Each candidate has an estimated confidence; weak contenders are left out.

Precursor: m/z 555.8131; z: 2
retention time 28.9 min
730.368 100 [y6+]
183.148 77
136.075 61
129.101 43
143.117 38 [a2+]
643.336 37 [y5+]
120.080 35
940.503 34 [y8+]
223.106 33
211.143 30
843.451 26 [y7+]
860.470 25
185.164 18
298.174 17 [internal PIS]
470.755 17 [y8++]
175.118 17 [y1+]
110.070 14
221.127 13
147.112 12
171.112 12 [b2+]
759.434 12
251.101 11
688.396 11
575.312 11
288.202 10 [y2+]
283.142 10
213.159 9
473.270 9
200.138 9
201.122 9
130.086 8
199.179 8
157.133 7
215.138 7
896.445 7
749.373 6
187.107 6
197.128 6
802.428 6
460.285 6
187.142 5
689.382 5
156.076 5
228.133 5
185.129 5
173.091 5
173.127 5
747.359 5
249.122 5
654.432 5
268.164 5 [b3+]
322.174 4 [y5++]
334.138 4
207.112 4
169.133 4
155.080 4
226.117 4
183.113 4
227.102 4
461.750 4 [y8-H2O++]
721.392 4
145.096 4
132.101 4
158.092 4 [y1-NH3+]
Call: AVPISPEELR
Probability correct: 0.99
Also possible: n/a
Formula: C49H83N13O16 | Calculated mass: 1109.6081 Da | Precursor mass error: +3.2 ppm | Explained intensity: 35% | Cleavages seen: 6 of 9 | Neutral mass: 1109.612 Da | Peptide ends: one end was not made by the enzyme | Order taken from the database: A1-V2, P6-E8

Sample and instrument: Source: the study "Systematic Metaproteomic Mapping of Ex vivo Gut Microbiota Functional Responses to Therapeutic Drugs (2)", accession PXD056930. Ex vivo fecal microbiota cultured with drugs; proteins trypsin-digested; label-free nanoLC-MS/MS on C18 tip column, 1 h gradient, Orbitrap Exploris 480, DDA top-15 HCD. Sample conditions: organism: human gut metagenome; material: feces (ex vivo cultured gut microbiota). Peptides were produced with trypsin as the protease. These are HCD spectra acquired on Orbitrap Exploris 480.